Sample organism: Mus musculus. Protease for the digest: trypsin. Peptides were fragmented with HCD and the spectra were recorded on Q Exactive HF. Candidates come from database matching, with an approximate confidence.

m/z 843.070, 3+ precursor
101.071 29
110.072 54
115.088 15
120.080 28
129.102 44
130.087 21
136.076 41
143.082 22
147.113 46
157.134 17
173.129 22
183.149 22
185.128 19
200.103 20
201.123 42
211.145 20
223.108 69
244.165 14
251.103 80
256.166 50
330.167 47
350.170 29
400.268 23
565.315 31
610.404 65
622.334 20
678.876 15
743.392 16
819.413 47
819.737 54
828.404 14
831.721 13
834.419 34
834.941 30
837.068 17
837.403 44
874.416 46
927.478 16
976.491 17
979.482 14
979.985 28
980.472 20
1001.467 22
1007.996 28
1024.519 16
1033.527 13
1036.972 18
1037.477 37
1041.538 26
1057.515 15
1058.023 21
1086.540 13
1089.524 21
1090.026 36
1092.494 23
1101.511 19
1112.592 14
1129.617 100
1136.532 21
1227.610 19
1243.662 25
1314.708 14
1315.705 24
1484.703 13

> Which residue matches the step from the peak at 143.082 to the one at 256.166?
Measured gap 113.084 versus residue mass 113.084: a match to leucine or isoleucine (L/I).

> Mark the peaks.
147.11: y(1) +K
400.27: y(3) +PR
610.40: y(5) +PI
927.48: y(8) +SDD
1041.54: y(9) +N
1227.61: y(10) +W
1484.70: y(12) +EQ
1001.47: y(17)^2
1036.97: y(18)^2 +A
1136.53: y(20)^2 +AQ
143.08: b(2) +AA
256.17: b(3) +L
129.10: y(1)-18
130.09: y(1)-17
1024.52: y(9)-17
1092.49: y(19)-17^2
115.09: a(2)
837.07: precursor-18^3
837.40: precursor-17^3
101.07: Imm-Q
1037.48: y(18)^2 isotope

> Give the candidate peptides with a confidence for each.
AALAQAADCEVEQWNSDDPIPRK
Confidence in the match: firm, 99%

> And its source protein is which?
Glyoxylate reductase/hydroxypyruvate reductase (Grhpr, Q91Z53), residues 21 to 43.